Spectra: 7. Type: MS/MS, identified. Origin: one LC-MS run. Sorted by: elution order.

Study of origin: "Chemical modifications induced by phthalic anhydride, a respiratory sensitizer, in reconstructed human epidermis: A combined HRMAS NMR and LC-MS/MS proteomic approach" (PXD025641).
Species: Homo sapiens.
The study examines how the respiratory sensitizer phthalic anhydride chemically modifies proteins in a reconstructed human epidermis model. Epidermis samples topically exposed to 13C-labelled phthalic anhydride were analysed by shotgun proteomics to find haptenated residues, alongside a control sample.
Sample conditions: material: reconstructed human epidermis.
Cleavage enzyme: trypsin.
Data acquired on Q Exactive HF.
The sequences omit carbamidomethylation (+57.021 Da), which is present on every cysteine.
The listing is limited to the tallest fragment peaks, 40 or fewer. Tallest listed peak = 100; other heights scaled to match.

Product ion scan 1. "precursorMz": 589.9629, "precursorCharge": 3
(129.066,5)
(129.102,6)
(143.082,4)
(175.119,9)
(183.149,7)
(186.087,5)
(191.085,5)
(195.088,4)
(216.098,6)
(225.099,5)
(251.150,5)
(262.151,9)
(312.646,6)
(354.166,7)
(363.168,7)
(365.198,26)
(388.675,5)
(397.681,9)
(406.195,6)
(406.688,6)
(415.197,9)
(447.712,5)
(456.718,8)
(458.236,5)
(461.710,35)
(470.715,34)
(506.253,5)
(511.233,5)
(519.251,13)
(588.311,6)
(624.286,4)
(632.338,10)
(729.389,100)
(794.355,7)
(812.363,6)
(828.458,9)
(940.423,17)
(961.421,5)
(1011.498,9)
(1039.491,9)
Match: SRHENTSQVPLQESR
Estimated probability: 99%
Explained intensity: 76%; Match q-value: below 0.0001; Source protein: Filaggrin (FLG, P20930); Protein positions: 274-288; Precursor neutral mass: 1766.867 Da
Ion assignments:
729.389 y6
461.710 b8-H2O²⁺
470.715 b8²⁺
365.198 y6²⁺
940.423 b8
519.251 y4
632.338 y5
175.119 y1
828.458 y7
397.681 b7-H2O²⁺
1011.498 a9
262.151 y2
1039.491 b9
363.168 b6²⁺
794.355 b7-H2O
354.166 b6-H2O²⁺
812.363 b7
406.688 b7²⁺
312.646 b5²⁺
216.098 internal-NT
624.286 b5

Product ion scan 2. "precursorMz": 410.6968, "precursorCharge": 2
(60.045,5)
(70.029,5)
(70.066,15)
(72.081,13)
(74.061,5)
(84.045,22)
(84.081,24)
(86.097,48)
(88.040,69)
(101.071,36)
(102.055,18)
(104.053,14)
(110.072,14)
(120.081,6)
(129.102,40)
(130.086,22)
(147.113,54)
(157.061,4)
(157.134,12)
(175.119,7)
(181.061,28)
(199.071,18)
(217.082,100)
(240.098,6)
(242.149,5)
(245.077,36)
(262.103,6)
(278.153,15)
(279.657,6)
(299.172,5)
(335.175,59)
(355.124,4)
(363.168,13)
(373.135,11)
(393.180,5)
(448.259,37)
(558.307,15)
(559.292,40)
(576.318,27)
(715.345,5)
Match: DEQLGMK
Estimated probability: 99%
Explained intensity: 79%; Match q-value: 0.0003; Source protein: Involucrin (IVL, P07476); Protein positions: 142-148; Precursor neutral mass: 819.379 Da
Ion assignments:
217.082 a2
88.040 a1
335.175 y3
147.113 y1
86.097 immonium L/I
129.102 y1-H2O
559.292 y5-NH3
448.259 y4
245.077 b2
101.071 immonium Q
576.318 y5
84.081 immonium K-NH3
84.045 immonium E-H2O
130.086 y1-NH3
102.055 immonium E
278.153 y2
104.053 immonium M
373.135 b3
299.172 internal-QLG
242.149 internal-QL
355.124 b3-H2O

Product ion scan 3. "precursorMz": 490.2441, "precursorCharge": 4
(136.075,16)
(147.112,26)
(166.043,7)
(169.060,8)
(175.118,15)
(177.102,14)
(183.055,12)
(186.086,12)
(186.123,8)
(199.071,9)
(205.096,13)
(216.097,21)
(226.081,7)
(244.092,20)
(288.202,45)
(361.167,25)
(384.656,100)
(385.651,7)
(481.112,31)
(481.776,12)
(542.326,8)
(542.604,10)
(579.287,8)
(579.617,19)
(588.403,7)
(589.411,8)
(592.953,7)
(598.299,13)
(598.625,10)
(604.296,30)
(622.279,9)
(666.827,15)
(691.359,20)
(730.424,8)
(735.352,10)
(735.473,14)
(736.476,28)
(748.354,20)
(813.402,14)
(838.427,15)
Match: FGQGVHHAASQFGKETEK
Estimated probability: 99%
Explained intensity: 27%; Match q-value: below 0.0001; Source protein: Suprabasin (SBSN, Q6UWP8); Protein positions: 350-367; Precursor neutral mass: 1956.947 Da
Ion assignments:
604.296 y17³⁺
147.112 y1
691.359 y6
838.427 y7
666.827 y12²⁺
813.402 y15²⁺
177.102 a2
598.299 y11²⁺
205.096 b2
542.604 y15³⁺
735.352 y13²⁺

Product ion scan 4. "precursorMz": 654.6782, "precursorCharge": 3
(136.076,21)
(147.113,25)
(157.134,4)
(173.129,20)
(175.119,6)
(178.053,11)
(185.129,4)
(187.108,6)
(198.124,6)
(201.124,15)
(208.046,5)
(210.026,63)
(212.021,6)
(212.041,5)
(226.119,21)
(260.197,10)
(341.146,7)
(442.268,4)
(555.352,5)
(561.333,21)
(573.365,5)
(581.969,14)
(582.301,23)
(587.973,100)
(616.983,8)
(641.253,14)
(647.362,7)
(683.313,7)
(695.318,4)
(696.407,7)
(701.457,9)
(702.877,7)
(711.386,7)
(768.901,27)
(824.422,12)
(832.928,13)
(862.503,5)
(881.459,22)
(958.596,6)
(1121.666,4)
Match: LSPQDQGDYGTVKEALLK
Estimated probability: 99%
Explained intensity: 72%; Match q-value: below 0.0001; Source protein: Retroviral-like aspartic protease 1 (ASPRV1, Q53RT3); Protein positions: 153-170; Precursor neutral mass: 1961.013 Da
Ion assignments:
587.973 y16³⁺
768.901 y14²⁺
147.113 y1
881.459 y16²⁺
136.076 immonium Y
226.119 internal-PQ
561.333 y10²⁺
173.129 a2
201.124 b2
641.253 internal-PQDQGD
832.928 y15²⁺
824.422 y15-NH3²⁺
260.197 y2
701.457 y6
616.983 y17³⁺
341.146 internal-PQD
711.386 y13²⁺
702.877 y13-NH3²⁺
647.362 y12²⁺
198.124 internal-PQ-CO
958.596 y9
573.365 y5
555.352 y5-H2O
442.268 internal-KEAL
1121.666 y10
185.129 internal-AL
157.134 internal-AL-CO

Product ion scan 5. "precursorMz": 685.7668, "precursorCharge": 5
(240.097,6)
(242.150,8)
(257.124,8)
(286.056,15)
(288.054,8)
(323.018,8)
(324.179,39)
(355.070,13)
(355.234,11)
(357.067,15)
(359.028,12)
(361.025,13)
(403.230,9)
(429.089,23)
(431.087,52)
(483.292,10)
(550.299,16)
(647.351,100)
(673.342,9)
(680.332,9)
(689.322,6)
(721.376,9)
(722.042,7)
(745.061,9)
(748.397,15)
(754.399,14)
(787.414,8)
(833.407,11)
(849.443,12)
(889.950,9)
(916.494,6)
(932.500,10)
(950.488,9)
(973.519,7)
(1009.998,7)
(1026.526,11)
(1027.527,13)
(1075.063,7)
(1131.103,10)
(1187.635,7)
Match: ILQQIPDHPKHFSIHPDTGVITTTTPFLDR
Estimated probability: 90%
Explained intensity: 49%; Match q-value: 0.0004; Source protein: Desmocollin-1 (DSC1, Q08554); Protein positions: 283-312; Precursor neutral mass: 3423.798 Da
Ion assignments:
647.351 y5
324.179 y5²⁺
550.299 y4
748.397 y6
754.399 b20³⁺
849.443 y7
355.234 b3
1131.103 b20²⁺
483.292 b4
721.376 b19³⁺
403.230 y3
950.488 y8
242.150 internal-LQ
257.124 internal-QQ
1187.635 b21²⁺

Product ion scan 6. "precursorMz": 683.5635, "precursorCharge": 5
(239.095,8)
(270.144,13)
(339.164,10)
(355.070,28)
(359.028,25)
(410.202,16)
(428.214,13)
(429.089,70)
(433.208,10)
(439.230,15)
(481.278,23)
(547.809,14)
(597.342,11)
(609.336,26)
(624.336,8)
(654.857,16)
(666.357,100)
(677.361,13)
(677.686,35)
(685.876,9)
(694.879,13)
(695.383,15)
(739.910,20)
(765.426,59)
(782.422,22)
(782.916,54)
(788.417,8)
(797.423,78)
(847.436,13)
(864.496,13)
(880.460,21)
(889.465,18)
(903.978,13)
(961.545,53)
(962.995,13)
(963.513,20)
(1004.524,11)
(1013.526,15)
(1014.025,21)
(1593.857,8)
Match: KRPIHLSFDVDGLDPSFTPATGTPVVGGLTYR
Estimated probability: 90%
Explained intensity: 64%; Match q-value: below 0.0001; Source protein: Arginase-1 (ARG1, P05089); Protein positions: 224-255; Precursor neutral mass: 3412.781 Da
Ion assignments:
666.357 y6
797.423 b14²⁺
765.426 y7
961.545 y9
609.336 y5
481.278 y9²⁺
880.460 b16-H2O²⁺
1014.025 b18²⁺+i
739.910 b13²⁺
889.465 b16²⁺
654.857 b11²⁺
695.383 internal-PIHLSF
1013.526 b18²⁺
439.230 y3
547.809 b9²⁺
962.995 b17²⁺
270.144 internal-TPA
694.879 y14²⁺
864.496 y8
428.214 internal-PATGT
597.342 b10²⁺
1004.524 b18-H2O²⁺
433.208 internal-PSFT
685.876 y14-H2O²⁺
788.417 b14-H2O²⁺

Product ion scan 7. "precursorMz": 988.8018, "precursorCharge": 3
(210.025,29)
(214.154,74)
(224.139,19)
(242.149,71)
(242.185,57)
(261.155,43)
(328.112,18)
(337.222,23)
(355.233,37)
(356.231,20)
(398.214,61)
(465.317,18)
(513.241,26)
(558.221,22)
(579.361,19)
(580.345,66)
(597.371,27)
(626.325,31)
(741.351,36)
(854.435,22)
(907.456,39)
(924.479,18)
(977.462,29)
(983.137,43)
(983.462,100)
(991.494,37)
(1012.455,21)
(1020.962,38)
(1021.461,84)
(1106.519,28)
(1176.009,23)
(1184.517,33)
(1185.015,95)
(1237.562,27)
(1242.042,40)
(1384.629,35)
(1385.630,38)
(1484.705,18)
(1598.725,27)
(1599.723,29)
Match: QILKNPDDPDMVDVFMDHLDIDHNK
Estimated probability: 99%
Explained intensity: 77%; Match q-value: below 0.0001; Source protein: Filaggrin (FLG, P20930); Protein positions: 43-67; Precursor neutral mass: 2963.384 Da
Ion assignments:
1021.461 y17²⁺+i
214.154 a2
242.149 b2
580.345 b5-NH3
398.214 y3
242.185 internal-LK
261.155 y2
907.456 b8-NH3
1385.630 y11+i
1020.962 y17²⁺
991.494 y8
355.233 b3
741.351 y6
1384.629 y11
1184.517 y20²⁺
626.325 y5
1599.723 y13+i
1106.519 y9
597.371 b5
1598.725 y13
1237.562 y10
513.241 y4
1176.009 y20-NH3²⁺
337.222 b3-H2O
854.435 y7
558.221 internal-PDMVD
1012.455 y17-NH3²⁺
356.231 internal-LKN
224.139 b2-H2O
579.361 b5-H2O
465.317 b4-H2O
328.112 internal-PDD
924.479 b8